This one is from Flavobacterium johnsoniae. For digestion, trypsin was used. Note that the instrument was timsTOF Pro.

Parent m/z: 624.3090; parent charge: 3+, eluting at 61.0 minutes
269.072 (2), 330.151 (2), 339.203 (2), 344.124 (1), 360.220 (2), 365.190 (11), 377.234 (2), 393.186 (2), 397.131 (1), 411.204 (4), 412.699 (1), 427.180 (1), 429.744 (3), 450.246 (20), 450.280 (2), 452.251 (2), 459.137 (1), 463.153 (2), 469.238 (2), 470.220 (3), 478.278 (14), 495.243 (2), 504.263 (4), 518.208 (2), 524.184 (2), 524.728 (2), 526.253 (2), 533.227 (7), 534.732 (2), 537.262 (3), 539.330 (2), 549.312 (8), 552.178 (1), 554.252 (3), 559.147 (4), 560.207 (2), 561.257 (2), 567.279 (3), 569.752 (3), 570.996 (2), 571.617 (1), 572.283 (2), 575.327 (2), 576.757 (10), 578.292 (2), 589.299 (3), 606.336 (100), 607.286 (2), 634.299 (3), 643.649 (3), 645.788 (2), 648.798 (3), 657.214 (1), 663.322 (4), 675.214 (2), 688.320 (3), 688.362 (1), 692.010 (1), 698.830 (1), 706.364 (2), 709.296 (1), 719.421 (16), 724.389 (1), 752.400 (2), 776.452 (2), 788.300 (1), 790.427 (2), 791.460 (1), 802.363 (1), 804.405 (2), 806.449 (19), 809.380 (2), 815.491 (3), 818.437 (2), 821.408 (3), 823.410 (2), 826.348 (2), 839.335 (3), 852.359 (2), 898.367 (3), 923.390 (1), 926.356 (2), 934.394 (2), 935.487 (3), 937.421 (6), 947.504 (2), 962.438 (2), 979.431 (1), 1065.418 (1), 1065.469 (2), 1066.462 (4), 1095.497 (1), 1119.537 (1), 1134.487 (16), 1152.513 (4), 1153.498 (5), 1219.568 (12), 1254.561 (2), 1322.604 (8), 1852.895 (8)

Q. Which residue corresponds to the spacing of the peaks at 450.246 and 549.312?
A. Gap of 99.066 observed, consistent with residue mass 99.068 for valine (V).

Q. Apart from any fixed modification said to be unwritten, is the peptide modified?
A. No, nothing to report.

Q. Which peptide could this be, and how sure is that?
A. VQHLPMDDESIGVFQR (secure)

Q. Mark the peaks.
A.
y5	606.336
y3	450.246
y7	806.449
y6	719.421
b10-18	1134.487
b4	478.278
b3	365.190
b10(2+)	576.757
b12	1322.604
y4	549.312
b9(2+)	533.227
b10	1152.513
b7(2+)	411.204
y11(2+)	648.798
y5-17	589.299
b7	821.408
y8	935.487
y12-18(2+)	688.320
b9-17(2+)	524.728
y6(2+)	360.220
b5	575.327
b6	706.364
b9	1065.469
a4	450.280
b6-18	688.362

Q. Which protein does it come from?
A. Restriction modification system DNA specificity domain protein (Fjoh_4394, A5FBL2), residues 211 to 226.

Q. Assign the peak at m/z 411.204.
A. m/z 411.204, ion b7(2+), the first 7 residues (VQHLPMD), charge 2+.